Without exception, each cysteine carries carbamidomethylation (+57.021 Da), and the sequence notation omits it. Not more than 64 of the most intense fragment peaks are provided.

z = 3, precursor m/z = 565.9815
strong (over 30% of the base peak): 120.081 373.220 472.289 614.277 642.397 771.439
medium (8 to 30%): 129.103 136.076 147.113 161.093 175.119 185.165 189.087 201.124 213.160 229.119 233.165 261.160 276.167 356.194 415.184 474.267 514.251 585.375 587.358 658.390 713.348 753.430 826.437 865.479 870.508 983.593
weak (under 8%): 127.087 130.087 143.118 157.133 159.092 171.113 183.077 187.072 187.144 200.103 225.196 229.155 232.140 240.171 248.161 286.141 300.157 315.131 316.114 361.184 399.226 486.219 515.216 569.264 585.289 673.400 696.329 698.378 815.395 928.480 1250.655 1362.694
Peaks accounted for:
175.119	y1 +R
276.167	y2 +T
373.220	y3 +P
472.289	y4 +V
585.375	y5 +L
642.397	y6 +G
771.439	y7 +E
870.508	y8 +V
983.593	y9 +L
200.103	b2 +AQ
315.131	b3 +D
515.216	b5 +AE
614.277	b6 +V
713.348	b7 +V
826.437	b8 +L
356.194	y3-NH3
753.430	y7-H2O
183.077	b2-NH3
143.118	internal GL-CO
171.113	internal GL
185.165	internal VL-CO
187.072	internal DA
201.124	internal EV-CO
213.160	internal VL
229.119	internal EV
286.141	internal VEG
300.157	internal AEV
316.114	internal DAE
399.226	internal AEVV
415.184	internal DAEV
Candidate sequences:
#1 AQDAEVVLVEGLVPTR	99%
PTMs: none
Calculated monoisotopic mass: 1694.9203 Da
Intensity explained: 66%
Backbone bonds with an ion: 13 of 15
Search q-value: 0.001
Neutral mass: 1694.923 Da
Specificity: one end was not made by the enzyme

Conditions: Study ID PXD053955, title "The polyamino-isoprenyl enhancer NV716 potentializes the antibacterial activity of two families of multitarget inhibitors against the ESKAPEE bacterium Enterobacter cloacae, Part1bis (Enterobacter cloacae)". Sampled organism(s): Enterobacter cloacae. Sample conditions: strain: ATCC 23355; material: cell lysate; extract: streptavidin enrichment of click-labelled proteins. Proteolysis was carried out with trypsin. Mass spectrometer used: Q Exactive Plus. These are deconvoluted peaks, so an ion of higher charge, the precursor included, can appear at its 1+ m/z.